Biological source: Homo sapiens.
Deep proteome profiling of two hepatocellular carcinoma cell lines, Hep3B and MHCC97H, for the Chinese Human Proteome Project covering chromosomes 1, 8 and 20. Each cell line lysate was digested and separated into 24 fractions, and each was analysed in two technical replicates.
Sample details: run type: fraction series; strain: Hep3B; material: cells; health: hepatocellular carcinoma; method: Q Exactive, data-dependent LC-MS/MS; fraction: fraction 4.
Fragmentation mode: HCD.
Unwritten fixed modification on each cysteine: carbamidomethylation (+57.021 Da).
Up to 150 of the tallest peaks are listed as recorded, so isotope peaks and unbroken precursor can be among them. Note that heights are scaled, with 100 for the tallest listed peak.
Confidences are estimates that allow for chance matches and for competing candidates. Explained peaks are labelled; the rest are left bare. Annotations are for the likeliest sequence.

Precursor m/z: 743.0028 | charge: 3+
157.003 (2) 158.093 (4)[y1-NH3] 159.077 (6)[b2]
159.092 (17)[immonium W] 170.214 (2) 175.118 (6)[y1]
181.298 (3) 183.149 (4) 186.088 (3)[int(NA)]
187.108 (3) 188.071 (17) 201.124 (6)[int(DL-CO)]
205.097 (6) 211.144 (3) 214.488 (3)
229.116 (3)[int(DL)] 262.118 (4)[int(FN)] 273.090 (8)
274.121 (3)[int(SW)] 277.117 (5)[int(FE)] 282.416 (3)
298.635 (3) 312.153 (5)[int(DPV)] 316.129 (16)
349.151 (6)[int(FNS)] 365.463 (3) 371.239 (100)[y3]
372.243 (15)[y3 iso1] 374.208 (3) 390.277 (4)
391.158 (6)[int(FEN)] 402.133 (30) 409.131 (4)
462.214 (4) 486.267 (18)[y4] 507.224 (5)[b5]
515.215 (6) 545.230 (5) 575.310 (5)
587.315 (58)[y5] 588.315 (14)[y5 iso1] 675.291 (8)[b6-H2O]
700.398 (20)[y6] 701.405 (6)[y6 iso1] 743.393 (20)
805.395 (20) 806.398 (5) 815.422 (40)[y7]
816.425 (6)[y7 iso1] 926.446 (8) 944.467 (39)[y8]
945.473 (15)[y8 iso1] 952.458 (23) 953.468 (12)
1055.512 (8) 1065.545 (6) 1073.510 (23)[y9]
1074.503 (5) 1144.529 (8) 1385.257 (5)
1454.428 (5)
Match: SAFNSWFENAEEDLTDPVR, 0.99
Elemental formula: C98H139N25O35; Monoisotopic mass: 2225.9865 Da; Intensity explained: 63%; Backbone bonds with an ion: 10 of 18; Taxon: Homo sapiens; Measured neutral mass: 2225.987 Da